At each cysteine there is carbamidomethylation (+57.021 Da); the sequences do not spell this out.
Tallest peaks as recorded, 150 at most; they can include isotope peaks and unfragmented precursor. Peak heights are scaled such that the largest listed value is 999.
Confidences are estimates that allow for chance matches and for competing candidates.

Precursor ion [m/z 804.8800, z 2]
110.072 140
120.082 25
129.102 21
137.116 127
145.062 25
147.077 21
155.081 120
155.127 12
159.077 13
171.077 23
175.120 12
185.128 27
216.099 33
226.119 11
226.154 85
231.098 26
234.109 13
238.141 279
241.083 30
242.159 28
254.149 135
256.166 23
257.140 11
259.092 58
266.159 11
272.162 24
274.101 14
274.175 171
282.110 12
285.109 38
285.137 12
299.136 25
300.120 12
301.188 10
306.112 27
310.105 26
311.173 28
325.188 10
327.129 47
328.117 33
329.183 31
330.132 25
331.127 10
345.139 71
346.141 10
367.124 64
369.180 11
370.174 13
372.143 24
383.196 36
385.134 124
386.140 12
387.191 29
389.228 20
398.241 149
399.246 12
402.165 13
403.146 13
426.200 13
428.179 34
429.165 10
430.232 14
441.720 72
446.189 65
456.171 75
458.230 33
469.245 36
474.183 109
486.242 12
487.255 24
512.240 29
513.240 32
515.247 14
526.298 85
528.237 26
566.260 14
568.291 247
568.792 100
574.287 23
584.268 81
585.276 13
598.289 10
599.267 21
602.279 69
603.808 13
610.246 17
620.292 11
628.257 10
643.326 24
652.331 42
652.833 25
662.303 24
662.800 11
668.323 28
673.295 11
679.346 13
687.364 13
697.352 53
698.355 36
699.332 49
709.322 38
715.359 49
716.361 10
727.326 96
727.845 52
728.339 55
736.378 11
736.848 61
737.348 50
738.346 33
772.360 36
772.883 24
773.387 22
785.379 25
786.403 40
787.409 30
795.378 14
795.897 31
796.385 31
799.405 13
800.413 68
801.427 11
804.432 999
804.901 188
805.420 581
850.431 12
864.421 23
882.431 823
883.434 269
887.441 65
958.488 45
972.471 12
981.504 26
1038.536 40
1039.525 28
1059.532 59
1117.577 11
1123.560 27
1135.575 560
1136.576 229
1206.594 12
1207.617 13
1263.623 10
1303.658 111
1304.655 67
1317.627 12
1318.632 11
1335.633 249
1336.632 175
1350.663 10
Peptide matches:
* EESGAPGVPSGN(+0.98)GAPGPK [very strong, 99%]
Formula: C67H105N19O27 | Monoisotopic mass: 1607.7427 Da | Precursor mass error: +1.7 ppm | Intensity explained: 41% | Bonds covered: 10 of 17 | Protein match: Heterogeneous nuclear ribonucleoprotein M (HNRNPM, P52272) | Location: 20-37 | Order taken from the database: P6-G7, S10-N12, G13-A14, G16-K18
Ion assignments: y1-H2O+ (129.102); int. SG (145.062); int. PG (155.081); int. SGA (216.099); int. GAP (226.119); y2-H2O+ (226.154); a2+ (231.098); b2-H2O+ (241.083); int. PGV (254.149); b2+ (259.092); int. ESG (274.101); y3+ (301.188); int. APGV (325.188); b3-H2O+ (328.117); int. ESGA (345.139); int. ESGA isotope (346.141); b4-H2O+ (385.134); b4-H2O+ isotope (386.140); y4+ (398.241); y4+ isotope (399.246); b4+ (403.146); y10++ (441.720); a5+ (446.189); b5-H2O+ (456.171); b5+ (474.183); y6+ (526.298); y13++ (568.291); y13++ isotope (568.792); y14++ (603.808); b7-H2O+ (610.246); b7+ (628.257); a8+ (699.332); b8-H2O+ (709.322); b8+ (727.326); y9+ (785.379); y10-H2O+ (864.421); y10+ (882.431); y10+ isotope (883.434); y11+ (981.504); y13+ (1135.575); y13+ isotope (1136.576); y15+ (1263.623); y16+ (1350.663)

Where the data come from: Origin (species): Homo sapiens. Precursor fragmentation: HCD.